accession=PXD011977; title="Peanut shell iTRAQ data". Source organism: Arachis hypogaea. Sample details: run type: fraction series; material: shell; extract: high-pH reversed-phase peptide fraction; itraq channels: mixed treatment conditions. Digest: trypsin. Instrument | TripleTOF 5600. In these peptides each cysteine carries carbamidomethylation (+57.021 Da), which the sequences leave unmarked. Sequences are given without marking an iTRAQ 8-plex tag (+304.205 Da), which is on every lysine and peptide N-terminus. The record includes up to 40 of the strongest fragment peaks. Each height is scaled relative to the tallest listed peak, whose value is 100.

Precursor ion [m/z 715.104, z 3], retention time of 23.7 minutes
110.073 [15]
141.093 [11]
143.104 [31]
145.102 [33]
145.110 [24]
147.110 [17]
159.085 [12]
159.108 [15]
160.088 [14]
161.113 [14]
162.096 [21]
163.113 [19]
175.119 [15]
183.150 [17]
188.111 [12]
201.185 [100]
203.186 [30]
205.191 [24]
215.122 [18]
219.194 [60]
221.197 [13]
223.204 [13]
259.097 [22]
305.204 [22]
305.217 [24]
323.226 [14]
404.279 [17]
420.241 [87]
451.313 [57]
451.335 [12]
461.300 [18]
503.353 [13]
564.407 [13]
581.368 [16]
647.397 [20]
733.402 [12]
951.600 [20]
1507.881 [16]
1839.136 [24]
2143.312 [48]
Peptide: DVKPIAEFALK (prob. 99%)
Calculated monoisotopic mass: 2142.3181 Da
Matched intensity: 25%
Bonds covered: 5 of 10
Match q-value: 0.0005
Peak labels: 420.241: b1 | 451.313: y1 | 2143.312: precursor | 951.600: b3 | 581.368: b5++ | 564.407: y2